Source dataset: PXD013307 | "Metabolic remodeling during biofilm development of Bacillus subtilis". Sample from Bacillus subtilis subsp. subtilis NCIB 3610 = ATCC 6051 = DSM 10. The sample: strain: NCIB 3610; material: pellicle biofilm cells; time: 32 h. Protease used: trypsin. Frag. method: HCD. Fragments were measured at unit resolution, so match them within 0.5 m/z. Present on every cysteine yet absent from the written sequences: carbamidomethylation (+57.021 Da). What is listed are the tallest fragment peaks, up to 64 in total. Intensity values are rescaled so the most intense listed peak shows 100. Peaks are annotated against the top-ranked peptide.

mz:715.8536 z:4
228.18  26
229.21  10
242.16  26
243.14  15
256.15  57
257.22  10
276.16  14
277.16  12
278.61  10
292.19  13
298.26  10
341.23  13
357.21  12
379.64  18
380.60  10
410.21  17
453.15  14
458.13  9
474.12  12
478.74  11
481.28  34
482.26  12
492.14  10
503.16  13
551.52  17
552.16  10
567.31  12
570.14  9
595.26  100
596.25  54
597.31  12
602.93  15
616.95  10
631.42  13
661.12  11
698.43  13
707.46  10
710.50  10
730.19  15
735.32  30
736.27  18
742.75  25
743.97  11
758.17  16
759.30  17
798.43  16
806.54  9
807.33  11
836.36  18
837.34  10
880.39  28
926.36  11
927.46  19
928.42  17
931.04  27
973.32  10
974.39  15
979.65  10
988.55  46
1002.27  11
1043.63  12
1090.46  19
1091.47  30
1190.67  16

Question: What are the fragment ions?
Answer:
228.18: a(2) or y(2)-H2O
256.15: b(2)
298.26: b(6)^2+
379.64: b(7)^2+
410.21: b(4)
481.28: b(5)
482.26: b(5) isotope
567.31: a(6)
595.26: b(6)
661.12: y(12)^2+
735.32: y(7)
736.27: y(7) isotope
806.54: y(14)^2+
836.36: y(8)
837.34: y(8) isotope
880.39: y(15)^2+
973.32: y(9) or a(9)
1190.67: y(20)^2+

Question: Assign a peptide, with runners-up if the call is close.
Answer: RVPGANYQDTFQYLAYHTPFGGMVK (very strong, 99%)

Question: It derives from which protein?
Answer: Polyketide biosynthesis 3-hydroxy-3-methylglutaryl-ACP synthase PksG (pksG, P40830), residues 234 to 258.